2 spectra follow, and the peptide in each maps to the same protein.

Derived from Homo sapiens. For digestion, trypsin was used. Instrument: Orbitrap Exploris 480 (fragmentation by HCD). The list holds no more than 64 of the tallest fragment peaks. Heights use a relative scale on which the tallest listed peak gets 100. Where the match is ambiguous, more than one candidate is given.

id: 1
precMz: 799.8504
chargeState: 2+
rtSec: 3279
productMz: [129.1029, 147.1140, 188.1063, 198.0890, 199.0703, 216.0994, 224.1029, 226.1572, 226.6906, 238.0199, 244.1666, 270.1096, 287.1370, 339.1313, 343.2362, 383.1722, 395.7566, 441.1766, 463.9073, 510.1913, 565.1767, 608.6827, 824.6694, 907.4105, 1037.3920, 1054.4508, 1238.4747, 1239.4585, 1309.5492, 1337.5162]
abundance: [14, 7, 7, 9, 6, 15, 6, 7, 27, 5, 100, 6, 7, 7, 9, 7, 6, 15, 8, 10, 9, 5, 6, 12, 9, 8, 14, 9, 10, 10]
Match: QSANGSFSC[+57.0215]DMAVPK (99%)
Assignments: 129.1029: y1-H2O | 147.1140: y1 | 188.1063: a2 | 198.0890: b2-H2O | 199.0703: b2-NH3 | 216.0994: b2 | 226.1572: y2-H2O | 244.1666: y2 | 270.1096: b3-NH3 | 287.1370: b3 | 343.2362: y3 | 383.1722: b4-H2O | 441.1766: b5-NH3 | 907.4105: y8 | 1238.4747: b12-H2O | 1239.4585: b12-NH3

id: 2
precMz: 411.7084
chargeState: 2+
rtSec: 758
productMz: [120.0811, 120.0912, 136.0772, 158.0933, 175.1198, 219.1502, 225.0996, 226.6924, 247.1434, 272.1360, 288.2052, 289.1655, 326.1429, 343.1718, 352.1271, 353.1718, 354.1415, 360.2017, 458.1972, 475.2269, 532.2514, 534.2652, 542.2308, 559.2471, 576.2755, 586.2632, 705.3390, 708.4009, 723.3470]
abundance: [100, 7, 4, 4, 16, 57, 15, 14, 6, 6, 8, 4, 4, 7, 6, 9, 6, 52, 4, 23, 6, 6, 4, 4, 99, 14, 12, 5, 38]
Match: VFTDANR (99%)
Assignments: 120.0811: immonium F | 158.0933: y1-NH3 | 175.1198: y1 | 219.1502: a2 | 247.1434: b2 | 272.1360: y2-NH3 | 289.1655: y2 | 343.1718: y3-NH3 | 353.1718: y6-H2O++ | 360.2017: y3 | 458.1972: y4-NH3 | 475.2269: y4 | 534.2652: b5 | 559.2471: y5-NH3 | 576.2755: y5 | 705.3390: y6-H2O | 723.3470: y6

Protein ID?
POZ-, AT hook-, and zinc finger-containing protein 1 (PATZ1, Q9HBE1).

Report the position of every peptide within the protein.
VFTDANR (300-306), QSANGSFSCDMAVPK (580-594).

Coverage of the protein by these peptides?
A total of 22 of 687 residues (3%).